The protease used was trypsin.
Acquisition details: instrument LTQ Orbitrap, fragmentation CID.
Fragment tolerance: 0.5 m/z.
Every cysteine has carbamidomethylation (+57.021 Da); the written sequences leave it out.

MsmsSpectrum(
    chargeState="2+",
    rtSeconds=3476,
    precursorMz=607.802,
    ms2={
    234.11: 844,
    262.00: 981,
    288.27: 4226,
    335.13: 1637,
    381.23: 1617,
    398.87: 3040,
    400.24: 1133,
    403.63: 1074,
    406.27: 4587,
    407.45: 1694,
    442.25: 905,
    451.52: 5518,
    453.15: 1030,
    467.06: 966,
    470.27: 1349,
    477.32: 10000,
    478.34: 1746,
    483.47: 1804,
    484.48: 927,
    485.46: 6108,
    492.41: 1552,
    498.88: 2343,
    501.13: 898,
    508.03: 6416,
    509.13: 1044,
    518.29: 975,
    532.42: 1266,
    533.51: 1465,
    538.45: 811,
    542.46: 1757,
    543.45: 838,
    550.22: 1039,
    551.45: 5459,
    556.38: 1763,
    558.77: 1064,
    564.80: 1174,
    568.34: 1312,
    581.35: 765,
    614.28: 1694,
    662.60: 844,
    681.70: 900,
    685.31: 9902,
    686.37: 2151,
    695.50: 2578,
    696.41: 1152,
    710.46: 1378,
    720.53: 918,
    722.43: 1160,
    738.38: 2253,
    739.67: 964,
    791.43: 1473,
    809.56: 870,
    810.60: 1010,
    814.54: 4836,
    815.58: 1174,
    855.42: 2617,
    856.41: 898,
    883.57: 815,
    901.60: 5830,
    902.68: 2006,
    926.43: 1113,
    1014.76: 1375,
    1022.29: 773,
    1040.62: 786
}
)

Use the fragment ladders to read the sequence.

The precursor ion (m/z 607.802, charge 2+) has a neutral mass of 1213.589 Da.

y fragments, read from the C-terminus, starting with one water and one proton (19.018):
y2 335.13: +316.11 = a gap that may be C(+57.02) + R (this step gives no order)
y3 406.27: +71.14 = A
y4 477.32: +71.05 = A
y5 614.28: +136.96 = H
y6 685.31: +71.03 = A
y7 814.54: +129.23 = E
y8 901.60: +87.06 = S
Whole peptide (MH+) minus the last y ion: 313.00 = a stretch that the mass alone does not identify

Here is the b series, read from the N-terminus and starting from a proton (1.007):
b? 738.38: +737.37 = a stretch that the mass alone does not identify
b? 809.56: +71.18 = A
b? 1040.62: +231.06 = a gap that may be A + C(+57.02) (this step gives no order)
Delta mass, final b ion to full peptide (MH+ minus water): 155.97 = R

From b 1040.62, y 335.13 and the neutral mass: 160.15 = C(+57.02)

So far the sequence reads [313.00]SEAHAACR, with masses in place of the unread parts.

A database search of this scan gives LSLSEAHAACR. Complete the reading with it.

Gap 313.00 -> LSL (313.200)
Calculated mass 1213.587 Da; observed 1213.589 Da.

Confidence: confident
Peak assignments:
- 335.13: y2
- 406.27: y3
- 407.45: y3+i
- 451.52: y8²⁺
- 477.32: y4
- 478.34: y4+i
- 508.03: y9²⁺
- 551.45: y10²⁺
- 614.28: y5
- 685.31: y6
- 686.37: y6+i
- 738.38: b7
- 791.43: b8-H2O
- 809.56: b8
- 814.54: y7
- 815.58: y7+i
- 901.60: y8
- 902.68: y8+i
- 1022.29: b10-H2O
- 1040.62: b10